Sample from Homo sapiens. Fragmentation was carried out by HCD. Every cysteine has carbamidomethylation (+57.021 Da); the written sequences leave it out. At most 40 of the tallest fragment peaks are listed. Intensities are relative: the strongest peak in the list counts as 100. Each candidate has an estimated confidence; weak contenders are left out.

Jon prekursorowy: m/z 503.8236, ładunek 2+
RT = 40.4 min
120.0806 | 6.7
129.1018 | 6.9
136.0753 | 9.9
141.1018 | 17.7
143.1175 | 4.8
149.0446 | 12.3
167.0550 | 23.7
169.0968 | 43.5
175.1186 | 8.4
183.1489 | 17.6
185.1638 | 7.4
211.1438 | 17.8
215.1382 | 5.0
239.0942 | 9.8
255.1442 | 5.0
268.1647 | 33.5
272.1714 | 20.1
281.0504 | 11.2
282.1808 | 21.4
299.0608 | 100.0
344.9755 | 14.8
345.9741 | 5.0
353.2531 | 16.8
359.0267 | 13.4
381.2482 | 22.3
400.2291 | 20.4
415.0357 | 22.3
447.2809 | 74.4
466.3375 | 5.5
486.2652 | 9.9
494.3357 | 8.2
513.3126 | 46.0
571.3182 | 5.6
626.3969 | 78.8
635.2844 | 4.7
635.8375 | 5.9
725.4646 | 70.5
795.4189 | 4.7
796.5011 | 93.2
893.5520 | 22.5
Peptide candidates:
* LPAVLLQPR (confident, 99%)
Modifications: none | Calculated mass: 1005.6335 Da | Precursor mass error: -0.8 ppm | Source protein: Host cell factor 1 (HCFC1, P51610) | Residues: 10-18 | Species: Homo sapiens | Stretches of unproven order: none
What each peak is: 141.1018 = PA-CO internal, 169.0968 = PA internal, 175.1186 = y1, 183.1489 = a2, 211.1438 = b2, 255.1442 = y2-NH3, 268.1647 = PAV internal, 272.1714 = y2, 282.1808 = b3, 353.2531 = a4, 381.2482 = b4, 400.2291 = y3, 447.2809 = y8++, 466.3375 = a5, 494.3357 = b5, 513.3126 = y4, 626.3969 = y5, 725.4646 = y6, 796.5011 = y7, 893.5520 = y8